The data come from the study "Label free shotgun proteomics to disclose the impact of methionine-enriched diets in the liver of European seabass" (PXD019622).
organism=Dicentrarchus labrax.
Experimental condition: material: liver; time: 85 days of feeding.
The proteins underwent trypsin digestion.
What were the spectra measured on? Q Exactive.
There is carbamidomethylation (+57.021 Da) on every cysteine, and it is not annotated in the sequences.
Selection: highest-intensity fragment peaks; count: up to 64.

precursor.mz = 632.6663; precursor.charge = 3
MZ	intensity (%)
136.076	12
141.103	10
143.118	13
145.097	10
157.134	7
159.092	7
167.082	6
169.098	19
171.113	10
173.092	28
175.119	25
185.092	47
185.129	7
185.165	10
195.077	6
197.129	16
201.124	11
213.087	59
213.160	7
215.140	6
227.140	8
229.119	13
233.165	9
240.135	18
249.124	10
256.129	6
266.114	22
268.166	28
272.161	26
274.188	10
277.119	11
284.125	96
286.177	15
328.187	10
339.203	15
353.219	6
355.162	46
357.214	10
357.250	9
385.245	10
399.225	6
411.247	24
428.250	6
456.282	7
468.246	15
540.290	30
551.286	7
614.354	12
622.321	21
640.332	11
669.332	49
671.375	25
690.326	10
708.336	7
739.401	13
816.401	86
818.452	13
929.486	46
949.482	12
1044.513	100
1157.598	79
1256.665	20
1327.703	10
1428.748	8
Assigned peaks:
y1+ +R: 175.12
y2+ +V: 274.19
y3+ +H: 411.25
y4+ +E: 540.29
y5+ +E: 669.33
y6+ +F: 816.40
y7+ +L: 929.49
y8+ +D: 1044.51
y9+ +I: 1157.60
y10+ +V: 1256.67
y11+ +A: 1327.70
y12+ +T: 1428.75
b2+ +DP: 213.09
b3+ +A: 284.13
b4+ +A: 355.16
b5+ +L: 468.25
b7+ +TA: 640.33
b8+ +V: 739.40
b2-H2O+: 195.08
b3-H2O+: 266.11
b6-H2O+: 551.29
b7-H2O+: 622.32
a2+: 185.09
a3+: 256.13
int. PA-CO: 141.10
int. AV-CO: 143.12
int. TA-CO: 145.10
int. AL-CO: 157.13
int. PA: 169.10
int. AV: 171.11
int. TA: 173.09
int. AL: 185.13
int. VI-CO: 185.17
int. LT-H2O: 197.13
int. ID-CO: 201.12
int. VI: 213.16
int. LT: 215.14
int. ID: 229.12
int. PAA: 240.14
int. FE-CO: 249.12
int. ALT-H2O: 268.17
int. TAV: 272.16
int. FE: 277.12
int. ALT: 286.18
int. VID: 328.19
int. PAAL: 353.22
int. AALT: 357.21
int. LTAV: 385.25
int. AVID: 399.23
Proposed peptide: DPAALTAVIDLFEEHVR (prob. 0.99)
Mods: none
Formula: C85H134N22O27
Calculated monoisotopic mass: 1894.9789 Da
Error: -1.0 ppm
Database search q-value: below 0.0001
Protein match: Adenine phosphoribosyltransferase (aprt, A0A8P4GEQ2)
Location: 38-54
Taxon: Dicentrarchus labrax
Residues whose order the peaks leave open: D1-P2